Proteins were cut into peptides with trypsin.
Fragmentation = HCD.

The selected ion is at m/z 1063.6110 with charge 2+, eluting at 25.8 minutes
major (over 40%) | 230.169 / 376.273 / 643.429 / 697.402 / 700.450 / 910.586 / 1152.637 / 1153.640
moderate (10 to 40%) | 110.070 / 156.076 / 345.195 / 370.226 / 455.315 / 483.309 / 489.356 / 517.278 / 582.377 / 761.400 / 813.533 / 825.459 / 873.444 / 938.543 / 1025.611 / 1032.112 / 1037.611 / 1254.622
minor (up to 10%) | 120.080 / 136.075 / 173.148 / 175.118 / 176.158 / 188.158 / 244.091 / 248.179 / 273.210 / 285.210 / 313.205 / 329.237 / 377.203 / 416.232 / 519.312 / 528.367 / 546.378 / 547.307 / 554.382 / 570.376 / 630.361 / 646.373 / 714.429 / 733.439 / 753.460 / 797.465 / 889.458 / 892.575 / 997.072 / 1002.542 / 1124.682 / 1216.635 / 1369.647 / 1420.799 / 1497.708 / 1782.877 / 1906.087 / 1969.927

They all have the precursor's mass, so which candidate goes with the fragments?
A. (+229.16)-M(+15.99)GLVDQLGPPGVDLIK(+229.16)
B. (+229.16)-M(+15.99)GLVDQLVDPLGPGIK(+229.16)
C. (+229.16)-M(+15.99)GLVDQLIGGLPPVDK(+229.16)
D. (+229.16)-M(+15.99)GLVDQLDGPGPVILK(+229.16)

B, i.e. (+229.16)-M(+15.99)GLVDQLVDPLGPGIK(+229.16). Matching the b and y ions to the spectrum gives 9 for A, 16 for B, 8 for C and 9 for D.

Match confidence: near certain, 99%
Peak assignments: 230.169 = whole tag; 370.226 = b2-64; 376.273 = y1; 377.203 = b1; 483.309 = b3-64; 489.356 = y2; 519.312 = a3; 528.367 = y3-18; 546.378 = y3; 547.307 = b3; 582.377 = b4-64; 643.429 = y4; 646.373 = b4; 697.402 = b5-64; 700.450 = y5; 761.400 = b5; 813.533 = y6; 825.459 = b6-64; 889.458 = b6; 910.586 = y7; 938.543 = b7-64; 1002.542 = b7; 1025.611 = y8; 1037.611 = b8-64; 1124.682 = y9; 1152.637 = b9-64; 1153.640 = b9-64 iso1; 1216.635 = b9
Apparently also in the isolation window: (+229.16)-DATLQDMGTYVVMVGAAR (2+), giving 175.118 = y1; 416.232 = b2; 517.278 = b3; 630.361 = b4; 873.444 = b6; 1254.622 = y12; 1369.647 = y13; 1497.708 = y14; 1782.877 = y17